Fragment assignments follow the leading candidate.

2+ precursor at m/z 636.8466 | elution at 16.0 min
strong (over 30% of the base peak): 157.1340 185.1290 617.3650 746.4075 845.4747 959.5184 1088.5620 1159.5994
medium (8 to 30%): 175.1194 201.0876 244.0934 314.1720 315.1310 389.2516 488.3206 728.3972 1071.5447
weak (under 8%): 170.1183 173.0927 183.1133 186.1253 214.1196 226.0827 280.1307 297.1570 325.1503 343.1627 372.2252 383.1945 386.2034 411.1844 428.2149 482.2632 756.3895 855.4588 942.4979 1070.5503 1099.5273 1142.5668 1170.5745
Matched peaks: a2 = 157.13; AE-CO internal = 173.09; y1 = 175.12; b2 = 185.13; NV-CO internal = 186.13; AE internal = 201.09; NV internal = 214.12; EN-H2O internal = 226.08; EN internal = 244.09; b3 = 314.17; AEN internal = 315.13; ENV-H2O internal = 325.15; ENV internal = 343.16; y2-NH3 = 372.23; y2 = 389.25; b4-NH3 = 411.18; b4 = 428.21; y3 = 488.32; y4 = 617.37; y5-H2O = 728.40; y5 = 746.41; y6 = 845.47; y7-NH3 = 942.50; y7 = 959.52; y8-H2O = 1070.55; y8-NH3 = 1071.54; y8 = 1088.56; y9-NH3 = 1142.57; y9 = 1159.60
Hits:
1. IAENVEEVK[+86.0368]R, probability 90%
Chemical formula: C54H93N15O20
Calculated mass: 1271.6721 Da
Precursor error: +5.1 ppm
Matched intensity: 91%
Cleavages seen: 9 of 9
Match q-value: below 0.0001
Source protein: Syntaxin-1A (Stx1a, O35526)
Location: 47-56
Protein's organism: Mus musculus
Order not shown by the fragments: none

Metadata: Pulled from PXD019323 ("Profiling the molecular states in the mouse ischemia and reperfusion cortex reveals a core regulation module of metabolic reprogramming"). Organism(s): Mus musculus. The digest was prepared with trypsin. How were the spectra acquired? On Q Exactive Plus, using HCD.